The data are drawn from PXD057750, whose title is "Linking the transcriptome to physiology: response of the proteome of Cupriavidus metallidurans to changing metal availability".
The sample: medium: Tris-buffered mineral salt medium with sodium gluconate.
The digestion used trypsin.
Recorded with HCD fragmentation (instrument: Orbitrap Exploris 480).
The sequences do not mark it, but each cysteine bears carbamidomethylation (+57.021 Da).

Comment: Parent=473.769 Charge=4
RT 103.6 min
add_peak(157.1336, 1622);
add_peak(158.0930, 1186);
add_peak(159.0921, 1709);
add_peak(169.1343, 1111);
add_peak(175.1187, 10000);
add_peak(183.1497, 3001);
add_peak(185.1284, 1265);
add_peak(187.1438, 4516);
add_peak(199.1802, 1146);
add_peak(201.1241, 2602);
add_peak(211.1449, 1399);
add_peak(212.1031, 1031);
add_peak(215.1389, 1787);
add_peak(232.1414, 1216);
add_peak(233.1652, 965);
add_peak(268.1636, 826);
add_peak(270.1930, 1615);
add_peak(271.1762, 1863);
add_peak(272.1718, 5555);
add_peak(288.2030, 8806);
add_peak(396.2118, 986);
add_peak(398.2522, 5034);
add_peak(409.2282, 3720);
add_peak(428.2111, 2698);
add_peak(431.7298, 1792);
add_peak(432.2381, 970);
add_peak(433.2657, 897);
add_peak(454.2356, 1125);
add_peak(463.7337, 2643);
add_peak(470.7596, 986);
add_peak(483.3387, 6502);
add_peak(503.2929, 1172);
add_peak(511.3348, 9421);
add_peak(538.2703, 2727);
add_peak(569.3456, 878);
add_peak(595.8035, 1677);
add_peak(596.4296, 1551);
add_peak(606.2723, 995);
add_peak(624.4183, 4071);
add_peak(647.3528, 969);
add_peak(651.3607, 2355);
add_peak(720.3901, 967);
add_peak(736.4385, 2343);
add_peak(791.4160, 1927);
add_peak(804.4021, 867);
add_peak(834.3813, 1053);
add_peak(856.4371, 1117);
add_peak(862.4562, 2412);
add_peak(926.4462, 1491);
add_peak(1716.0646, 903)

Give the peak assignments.
ion	m/z
y1 +R	175.1187
y2 +P	272.1718
y3 +H	409.2282
y4 +E	538.2703
y5 +L	651.3607
y7 2+ +GM[Oxidation]	428.2111
y8 +A	926.4462
y8 2+	463.7337
b2 +RI	270.1930
b3 +Q	398.2522
b4 +I	511.3348
b5 +L	624.4183
y1-NH3	158.0930
y7-CH4SO	791.4160
y7-CH4SO 2+	396.2118
y8-CH4SO	862.4562
y8-CH4SO 2+	431.7298
a4	483.3387
int LA-CO	157.1336
int LA	185.1284
int TL-CO	187.1438
int TL	215.1389

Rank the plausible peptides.
* RIQILQTLAGM[Oxidation]LEHPR	high

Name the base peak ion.
The m/z 175.1187 peak is y1, meaning the last residue (R), charge 1+.

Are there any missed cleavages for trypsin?
Missed cleavage count: 1; located after R1.